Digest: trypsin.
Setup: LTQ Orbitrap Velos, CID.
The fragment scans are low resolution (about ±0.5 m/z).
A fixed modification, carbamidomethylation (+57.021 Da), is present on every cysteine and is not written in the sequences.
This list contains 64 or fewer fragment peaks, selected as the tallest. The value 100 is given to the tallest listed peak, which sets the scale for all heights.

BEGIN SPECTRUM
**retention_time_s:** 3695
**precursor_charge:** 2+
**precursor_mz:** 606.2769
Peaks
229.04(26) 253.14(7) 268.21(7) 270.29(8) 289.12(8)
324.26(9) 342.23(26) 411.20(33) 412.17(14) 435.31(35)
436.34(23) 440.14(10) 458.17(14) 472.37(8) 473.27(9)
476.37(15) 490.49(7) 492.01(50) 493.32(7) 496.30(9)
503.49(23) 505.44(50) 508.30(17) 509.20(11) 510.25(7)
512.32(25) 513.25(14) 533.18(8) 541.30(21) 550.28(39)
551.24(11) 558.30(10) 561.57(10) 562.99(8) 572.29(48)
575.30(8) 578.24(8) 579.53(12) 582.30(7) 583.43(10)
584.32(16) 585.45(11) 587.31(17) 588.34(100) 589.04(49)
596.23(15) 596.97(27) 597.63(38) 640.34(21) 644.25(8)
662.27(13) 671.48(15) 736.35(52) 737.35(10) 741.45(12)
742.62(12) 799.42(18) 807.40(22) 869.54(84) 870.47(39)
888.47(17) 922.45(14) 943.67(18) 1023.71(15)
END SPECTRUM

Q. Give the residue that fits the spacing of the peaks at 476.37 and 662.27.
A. The gap amounts to 185.90; the matching residue is tryptophan (W) at residue mass 186.08.

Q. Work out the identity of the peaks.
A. {"y2 +NR": 289.12, "y4 +NF": 550.28, "y5 +W": 736.35, "y6 +A": 807.40, "y7 +D": 922.45, "y8++ +T": 512.32, "y9++ +T": 562.99, "b5": 476.37, "b6 +W": 662.27, "y4-NH3": 533.18, "b5-H2O": 458.17, "b6-H2O": 644.25, "p-H2O++": 597.63, "y4 isotope": 551.24, "y5 isotope": 737.35}

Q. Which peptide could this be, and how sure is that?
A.
  STTDAWNFNR [high]

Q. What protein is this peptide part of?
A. Aminotransferase, class V (MXAN_1570, Q1DC01), residues 241 to 250.

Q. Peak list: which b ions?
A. b5 and b6.

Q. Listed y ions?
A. y2, y4, y5, y6, y7, y8 and y9.

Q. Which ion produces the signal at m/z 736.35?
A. m/z 736.35 corresponds to y5, i.e. the last 5 residues (WNFNR), charge 1+.